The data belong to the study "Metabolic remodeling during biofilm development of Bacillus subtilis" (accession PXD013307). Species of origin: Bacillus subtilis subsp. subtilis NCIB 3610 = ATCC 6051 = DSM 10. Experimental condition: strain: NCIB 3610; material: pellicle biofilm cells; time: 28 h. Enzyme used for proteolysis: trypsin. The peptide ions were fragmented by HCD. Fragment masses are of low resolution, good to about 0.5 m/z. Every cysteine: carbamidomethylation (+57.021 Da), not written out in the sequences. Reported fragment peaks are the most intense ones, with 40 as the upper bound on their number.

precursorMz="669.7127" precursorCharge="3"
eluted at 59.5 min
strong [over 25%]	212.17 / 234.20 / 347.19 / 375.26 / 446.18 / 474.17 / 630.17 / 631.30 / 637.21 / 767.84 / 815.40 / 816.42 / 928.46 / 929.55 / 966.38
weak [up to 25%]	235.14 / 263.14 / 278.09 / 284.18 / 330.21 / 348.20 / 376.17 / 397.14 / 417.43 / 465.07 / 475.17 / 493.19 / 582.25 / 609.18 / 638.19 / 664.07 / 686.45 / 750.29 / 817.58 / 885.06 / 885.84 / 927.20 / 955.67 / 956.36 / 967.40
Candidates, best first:
1) PGGYVYLTDILGKPSVLSK, 99%
Mods: none
Elemental formula: C94H151N21O27
Bonds covered: 13 of 18
Organism: Bacillus subtilis
Stretches of unproven order: Y4-V5, T8-D9, G12-K13, P14-S15, S18-K19
Annotation: 212.17 b3, 234.20 y2, 330.21 y3-NH3, 347.19 y3, 446.18 y4, 465.07 y9^2+, 474.17 b5, 630.17 y6, 631.30 y6 isotope, 637.21 b6, 638.19 b6 isotope, 750.29 b7, 767.84 y14^2+, 815.40 y8, 816.42 y8 isotope, 927.20 y17^2+, 928.46 y9, 929.55 y9 isotope, 955.67 y18^2+, 966.38 b9, 967.40 b9 isotope